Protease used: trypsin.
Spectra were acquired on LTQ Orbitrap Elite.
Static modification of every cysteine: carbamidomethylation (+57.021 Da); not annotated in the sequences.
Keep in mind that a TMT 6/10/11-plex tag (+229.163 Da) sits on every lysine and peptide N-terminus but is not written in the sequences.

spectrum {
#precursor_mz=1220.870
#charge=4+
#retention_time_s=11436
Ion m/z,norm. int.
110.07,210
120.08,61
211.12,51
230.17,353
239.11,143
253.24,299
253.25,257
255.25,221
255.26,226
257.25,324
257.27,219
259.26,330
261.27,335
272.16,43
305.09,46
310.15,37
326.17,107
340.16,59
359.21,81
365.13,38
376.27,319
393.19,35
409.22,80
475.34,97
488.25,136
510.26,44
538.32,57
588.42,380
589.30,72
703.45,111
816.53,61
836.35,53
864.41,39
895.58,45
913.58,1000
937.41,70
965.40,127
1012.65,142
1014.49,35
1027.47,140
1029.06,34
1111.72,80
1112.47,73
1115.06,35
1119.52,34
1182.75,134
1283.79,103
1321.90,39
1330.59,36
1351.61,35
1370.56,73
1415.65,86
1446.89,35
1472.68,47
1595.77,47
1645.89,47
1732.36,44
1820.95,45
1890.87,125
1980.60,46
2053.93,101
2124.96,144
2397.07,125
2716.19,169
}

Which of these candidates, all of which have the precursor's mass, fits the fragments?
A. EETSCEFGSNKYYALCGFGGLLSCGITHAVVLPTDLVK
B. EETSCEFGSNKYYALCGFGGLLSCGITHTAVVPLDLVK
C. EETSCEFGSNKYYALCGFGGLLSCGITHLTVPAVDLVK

EETSCEFGSNKYYALCGFGGLLSCGITHTAVVPLDLVK, option B. Ion types: b and y; matched: 18 for A, 23 for B and 18 for C.

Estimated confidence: confident
Explained peaks: imm H (110.07), imm F (120.08), int. TH-CO (211.12), tag ion (230.17), int. TH (239.11), int. GIT (272.16), int. SCG (305.09), int. HTA (310.15), int. PLD (326.17), int. THT (340.16), b1 (359.21), int. CGF (365.13), y1 (376.27), int. GITH (409.22), y2 (475.34), b2 (488.25), int. PLDLV (538.32), y3 (588.42), b3 (589.30), y4 (703.45), y5 (816.53), b5 (836.35), b11 2+ (864.41), y6-H2O (895.58), y6 (913.58), b12-NH3 2+ (937.41), b6 (965.40), y7 (1012.65), b13 2+ (1027.47), y8 (1111.72), b7 (1112.47), b15 2+ (1119.52), y9 (1182.75), y10 (1283.79), b10 (1370.56), b12 (1890.87), b13 (2053.93), b14 (2124.96), b20 (2716.19)